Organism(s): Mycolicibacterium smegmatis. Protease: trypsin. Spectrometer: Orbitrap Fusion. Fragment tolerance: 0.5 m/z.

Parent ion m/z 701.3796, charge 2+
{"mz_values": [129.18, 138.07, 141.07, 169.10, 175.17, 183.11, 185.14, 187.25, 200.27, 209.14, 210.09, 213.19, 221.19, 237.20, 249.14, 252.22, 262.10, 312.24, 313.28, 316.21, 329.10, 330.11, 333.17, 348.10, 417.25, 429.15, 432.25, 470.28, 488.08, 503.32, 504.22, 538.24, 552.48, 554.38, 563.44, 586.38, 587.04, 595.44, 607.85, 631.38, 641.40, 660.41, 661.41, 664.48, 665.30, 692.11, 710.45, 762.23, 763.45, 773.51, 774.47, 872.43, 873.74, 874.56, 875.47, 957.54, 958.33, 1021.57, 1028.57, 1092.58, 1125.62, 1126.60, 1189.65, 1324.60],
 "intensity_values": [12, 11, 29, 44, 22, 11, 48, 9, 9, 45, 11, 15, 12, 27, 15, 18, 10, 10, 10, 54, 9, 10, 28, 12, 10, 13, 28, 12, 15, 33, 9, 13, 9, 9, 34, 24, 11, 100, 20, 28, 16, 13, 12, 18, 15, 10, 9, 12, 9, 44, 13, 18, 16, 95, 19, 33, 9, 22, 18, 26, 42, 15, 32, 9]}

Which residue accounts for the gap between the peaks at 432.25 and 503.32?
The interval measures 71.07 and matches alanine (A), residue mass 71.04.

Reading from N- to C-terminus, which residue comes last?
R, arginine.

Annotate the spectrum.
y1 175.17; y2 262.10; y3 333.17; y4 432.25; y5 503.32; y6 631.38; y8 773.51; y9 874.56; y10 1021.57; y11 1092.58; y12 1189.65; y12++ 595.44; b2 213.19; y3-NH3 316.21; a2 185.14; y5 isotope 504.22; y8 isotope 774.47; y9 isotope 875.47

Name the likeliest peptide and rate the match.
VIPAM[Oxidation]TAAQAVASR (99%)